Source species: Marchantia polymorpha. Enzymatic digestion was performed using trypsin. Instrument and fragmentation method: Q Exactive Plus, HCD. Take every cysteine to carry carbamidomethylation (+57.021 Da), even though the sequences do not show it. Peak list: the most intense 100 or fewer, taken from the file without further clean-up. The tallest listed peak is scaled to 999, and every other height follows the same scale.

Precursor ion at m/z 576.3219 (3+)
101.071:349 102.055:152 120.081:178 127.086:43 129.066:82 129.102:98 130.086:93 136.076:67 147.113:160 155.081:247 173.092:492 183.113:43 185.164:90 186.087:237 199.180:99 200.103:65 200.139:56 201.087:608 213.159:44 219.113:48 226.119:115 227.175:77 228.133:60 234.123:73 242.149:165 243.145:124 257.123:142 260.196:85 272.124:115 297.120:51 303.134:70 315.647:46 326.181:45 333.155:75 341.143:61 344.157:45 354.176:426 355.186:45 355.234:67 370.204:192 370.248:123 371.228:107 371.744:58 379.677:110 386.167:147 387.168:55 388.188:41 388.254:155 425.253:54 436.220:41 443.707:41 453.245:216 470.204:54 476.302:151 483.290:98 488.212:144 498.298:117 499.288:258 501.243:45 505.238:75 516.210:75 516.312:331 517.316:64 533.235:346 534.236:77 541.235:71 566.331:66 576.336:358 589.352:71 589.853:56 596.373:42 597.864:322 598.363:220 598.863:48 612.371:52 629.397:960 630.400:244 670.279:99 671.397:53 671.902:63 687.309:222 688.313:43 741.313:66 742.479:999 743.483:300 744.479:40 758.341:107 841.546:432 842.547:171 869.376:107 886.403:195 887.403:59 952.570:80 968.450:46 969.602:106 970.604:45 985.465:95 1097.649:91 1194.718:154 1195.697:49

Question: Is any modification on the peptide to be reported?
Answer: No, nothing to report.

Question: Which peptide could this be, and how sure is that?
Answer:
1. AEANFPGAQVILQQLK: high

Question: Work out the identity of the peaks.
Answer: 101.07 imm(Q); 102.06 imm(E); 120.08 imm(F); 127.09 internal-PG-CO; 129.07 internal-GA; 129.10 y1-H2O; 130.09 y1-NH3; 147.11 y1; 155.08 internal-PG; 173.09 a2; 185.16 internal-VI-CO; 186.09 internal-AN; 199.18 internal-IL-CO; 200.10 internal-AQ; 200.14 internal-QV-CO; 201.09 b2; 213.16 internal-VI; 226.12 internal-PGA; 227.18 internal-IL; 228.13 internal-QV; 242.15 internal-LQ; 257.12 internal-QQ; 260.20 y2; 272.12 b3; 333.16 internal-ANF; 354.18 internal-PGAQ; 355.23 internal-ILQ; 371.23 y3-NH3; 371.74 y6 2+; 386.17 b4; 387.17 b4 M+1; 388.25 y3; 453.25 internal-PGAQV; 483.29 internal-ILQQ; 498.30 y4-H2O; 499.29 y4-NH3; 505.24 a5; 516.21 b5-NH3; 516.31 y4; 517.32 y4 M+1; 533.24 b5; 534.24 b5 M+1; 566.33 internal-PGAQVI; 589.35 y11-NH3 2+; 589.85 y11-NH3 2+ M+1; 597.86 y11 2+; 598.36 y11 2+ M+1; 598.86 y11 2+ M+2; 612.37 y5-NH3; 629.40 y5; 630.40 y5 M+1; 670.28 b7-NH3; 671.40 y12 2+; 671.90 y12 2+ M+1; 687.31 b7; 688.31 b7 M+1; 741.31 b8-NH3; 742.48 y6; 743.48 y6 M+1; 758.34 b8; 841.55 y7; 842.55 y7 M+1; 869.38 b9-NH3; 886.40 b9; 887.40 b9 M+1; 952.57 y8-NH3; 968.45 b10-NH3; 969.60 y8; 970.60 y8 M+1; 985.47 b10; 1194.72 y11